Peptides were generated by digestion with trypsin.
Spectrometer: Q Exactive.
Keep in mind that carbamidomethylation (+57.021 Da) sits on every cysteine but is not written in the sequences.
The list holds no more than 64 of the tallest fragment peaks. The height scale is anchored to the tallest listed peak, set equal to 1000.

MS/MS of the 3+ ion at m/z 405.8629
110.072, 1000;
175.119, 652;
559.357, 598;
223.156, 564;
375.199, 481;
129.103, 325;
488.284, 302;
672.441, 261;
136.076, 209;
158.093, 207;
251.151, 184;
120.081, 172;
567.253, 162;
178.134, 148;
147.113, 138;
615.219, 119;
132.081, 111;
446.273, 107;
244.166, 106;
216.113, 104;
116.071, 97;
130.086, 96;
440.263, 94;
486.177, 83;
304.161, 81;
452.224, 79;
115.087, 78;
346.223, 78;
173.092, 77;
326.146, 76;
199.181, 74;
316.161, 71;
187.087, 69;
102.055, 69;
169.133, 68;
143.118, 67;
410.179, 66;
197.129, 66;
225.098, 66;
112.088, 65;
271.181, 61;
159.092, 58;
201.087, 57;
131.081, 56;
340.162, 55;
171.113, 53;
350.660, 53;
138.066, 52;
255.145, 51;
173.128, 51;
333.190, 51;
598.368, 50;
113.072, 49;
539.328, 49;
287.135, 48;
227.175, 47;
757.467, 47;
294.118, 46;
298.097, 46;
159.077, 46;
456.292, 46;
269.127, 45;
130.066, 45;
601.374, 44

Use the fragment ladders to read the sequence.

Neutral mass 1214.567 Da (precursor m/z 405.8629, 3+).

Beginning at water plus a proton (19.018), read the y ions from the C-terminus:
y1 175.119: +156.101 = R
y2 304.161: +129.042 = E
y3 375.199: +71.038 = A
y4 488.284: +113.085 = L/I
End of the y ladder to MH+: 727.29 = an unread stretch

b-ion series, N-terminus onward, starting at 1.007 (a proton):
b ion 326.146: +325.139 = an unread stretch
b ion 486.177: +160.031 = C(+57.02)
b ion 615.219: +129.042 = E

The complement of y 488.284 lies 113.08 from b 615.219: L/I

That gives [325.139 Da]CELLAER; these steps do not settle the rest. Leu and Ile weigh the same, so both are written L.

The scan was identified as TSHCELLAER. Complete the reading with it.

TSH accounts for the 325.139 gap (calc. 325.139).
Peptide mass: 1214.571 Da (calculated).

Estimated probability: 0.99
Ion assignments:
y1 +R: 175.119
y2 +E: 304.161
y3 +A: 375.199
y4 +L: 488.284
b3 +TSH: 326.146
b4 +C: 486.177
b5 +E: 615.219
y1-NH3: 158.093
y2-NH3: 287.135
imm. E: 102.055
imm. H: 110.072
imm. R-NH3: 112.088